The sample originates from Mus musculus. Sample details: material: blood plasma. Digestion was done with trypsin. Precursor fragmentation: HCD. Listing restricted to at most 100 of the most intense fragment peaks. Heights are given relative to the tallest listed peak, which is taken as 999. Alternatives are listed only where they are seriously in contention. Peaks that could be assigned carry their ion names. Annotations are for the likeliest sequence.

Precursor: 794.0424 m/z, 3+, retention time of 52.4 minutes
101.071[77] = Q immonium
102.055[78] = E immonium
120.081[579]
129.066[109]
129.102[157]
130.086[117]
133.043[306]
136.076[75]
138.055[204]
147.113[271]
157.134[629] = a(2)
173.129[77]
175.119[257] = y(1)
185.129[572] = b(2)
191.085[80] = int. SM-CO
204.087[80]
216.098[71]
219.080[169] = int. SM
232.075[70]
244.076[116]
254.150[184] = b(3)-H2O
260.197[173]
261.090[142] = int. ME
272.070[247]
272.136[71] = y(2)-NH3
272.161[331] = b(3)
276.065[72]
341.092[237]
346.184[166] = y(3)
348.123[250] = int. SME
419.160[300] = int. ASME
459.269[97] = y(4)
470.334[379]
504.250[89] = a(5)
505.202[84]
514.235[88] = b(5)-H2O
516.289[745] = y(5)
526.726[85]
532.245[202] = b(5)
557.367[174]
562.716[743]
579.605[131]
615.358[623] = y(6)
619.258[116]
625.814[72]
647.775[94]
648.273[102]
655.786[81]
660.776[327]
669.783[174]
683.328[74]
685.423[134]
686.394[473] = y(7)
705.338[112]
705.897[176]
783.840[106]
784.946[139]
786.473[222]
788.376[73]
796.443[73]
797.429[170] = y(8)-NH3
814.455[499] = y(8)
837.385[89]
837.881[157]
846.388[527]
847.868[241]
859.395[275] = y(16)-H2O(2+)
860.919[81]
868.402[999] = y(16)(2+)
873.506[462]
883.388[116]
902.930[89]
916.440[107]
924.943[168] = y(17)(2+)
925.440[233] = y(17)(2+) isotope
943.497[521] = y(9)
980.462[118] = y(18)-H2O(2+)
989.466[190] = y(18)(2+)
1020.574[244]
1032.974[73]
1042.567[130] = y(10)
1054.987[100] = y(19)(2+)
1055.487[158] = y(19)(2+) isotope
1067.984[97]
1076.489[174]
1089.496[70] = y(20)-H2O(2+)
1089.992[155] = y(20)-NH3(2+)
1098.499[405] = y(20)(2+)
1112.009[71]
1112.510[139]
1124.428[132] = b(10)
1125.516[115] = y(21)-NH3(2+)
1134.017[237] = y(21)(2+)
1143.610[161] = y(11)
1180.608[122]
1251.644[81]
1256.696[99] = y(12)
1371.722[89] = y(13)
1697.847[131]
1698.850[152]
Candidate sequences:
#1 IASMEIPNDDITVEQAVGLGNR and a calcium ion in place of two protons (+37.947 Da), position not fixed by the fragments (confidence 0.90)
Protein match: Leukemia inhibitory factor receptor (Lifr, P42703); Precursor neutral mass: 2379.105 Da